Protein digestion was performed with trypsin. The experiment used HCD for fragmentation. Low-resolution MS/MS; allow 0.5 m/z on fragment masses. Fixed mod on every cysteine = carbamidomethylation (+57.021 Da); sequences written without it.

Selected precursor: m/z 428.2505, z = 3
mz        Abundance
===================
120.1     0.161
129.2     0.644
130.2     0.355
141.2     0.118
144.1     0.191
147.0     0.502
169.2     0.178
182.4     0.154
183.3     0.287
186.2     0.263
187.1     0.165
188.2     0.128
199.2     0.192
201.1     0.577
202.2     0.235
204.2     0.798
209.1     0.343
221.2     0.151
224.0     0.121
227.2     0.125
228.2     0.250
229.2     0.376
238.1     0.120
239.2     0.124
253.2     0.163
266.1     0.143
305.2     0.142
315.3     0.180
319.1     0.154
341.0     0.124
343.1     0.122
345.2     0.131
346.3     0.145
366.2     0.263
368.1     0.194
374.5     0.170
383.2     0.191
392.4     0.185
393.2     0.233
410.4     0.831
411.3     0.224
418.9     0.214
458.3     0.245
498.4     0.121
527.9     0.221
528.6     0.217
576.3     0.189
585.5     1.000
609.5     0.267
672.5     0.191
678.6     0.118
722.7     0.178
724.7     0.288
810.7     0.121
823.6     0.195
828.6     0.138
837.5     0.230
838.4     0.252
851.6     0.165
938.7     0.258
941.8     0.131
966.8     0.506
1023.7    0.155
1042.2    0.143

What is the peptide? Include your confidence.
1. IDLIRPELEGK | 0.99

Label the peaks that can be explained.
y1 = 147.0, y2 = 204.2, y6 = 672.5, y7 = 828.6, y8 = 941.8, y9++ = 527.9, y10++ = 585.5, b2 = 229.2, b7 = 837.5, y1-H2O = 129.2, y2-H2O = 186.2, b7-H2O++ = 410.4, a2 = 201.1